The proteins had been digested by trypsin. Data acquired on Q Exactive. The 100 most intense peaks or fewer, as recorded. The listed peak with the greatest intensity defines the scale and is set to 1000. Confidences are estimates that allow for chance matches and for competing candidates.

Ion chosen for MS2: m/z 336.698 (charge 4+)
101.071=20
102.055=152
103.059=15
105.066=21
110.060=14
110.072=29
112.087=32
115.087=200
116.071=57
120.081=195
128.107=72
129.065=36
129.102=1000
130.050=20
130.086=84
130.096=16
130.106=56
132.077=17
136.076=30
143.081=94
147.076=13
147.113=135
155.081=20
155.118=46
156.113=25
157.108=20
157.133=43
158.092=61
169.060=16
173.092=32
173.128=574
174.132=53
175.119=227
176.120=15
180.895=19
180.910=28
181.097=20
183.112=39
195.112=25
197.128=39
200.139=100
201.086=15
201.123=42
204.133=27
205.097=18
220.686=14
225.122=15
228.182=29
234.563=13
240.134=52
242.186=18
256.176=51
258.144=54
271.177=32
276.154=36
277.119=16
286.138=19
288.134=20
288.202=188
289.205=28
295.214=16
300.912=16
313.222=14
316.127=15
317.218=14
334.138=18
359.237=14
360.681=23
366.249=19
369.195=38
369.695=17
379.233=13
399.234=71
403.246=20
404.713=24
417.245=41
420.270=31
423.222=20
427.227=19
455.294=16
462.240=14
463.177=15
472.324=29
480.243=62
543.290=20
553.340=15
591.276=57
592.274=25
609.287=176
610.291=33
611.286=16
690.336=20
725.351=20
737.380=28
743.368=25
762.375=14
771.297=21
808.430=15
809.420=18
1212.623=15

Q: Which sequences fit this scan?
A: AAAKLKAEGSEIR
Chance of being right: 99%

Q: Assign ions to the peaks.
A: y1 at 175.12, y2 at 288.20, y3 at 417.25, y6 at 690.34, b2 at 143.08, b5 at 455.29, y1-H2O at 157.11, y1-NH3 at 158.09, y2-NH3 at 271.18, y3-H2O at 399.23, y5-H2O at 543.29, y7-H2O at 743.37, a2 at 115.09, immonium E at 102.06, immonium R-NH3 at 112.09, immonium E isotope at 103.06, y1 isotope at 176.12, y2 isotope at 289.21

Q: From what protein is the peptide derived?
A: Protein disulfide-isomerase (P4hb, P09103), residues 68 to 80.

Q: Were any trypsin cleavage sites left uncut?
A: 2 in total, after K4 and K6.

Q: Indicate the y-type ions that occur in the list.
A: y1, y2, y3 and y6.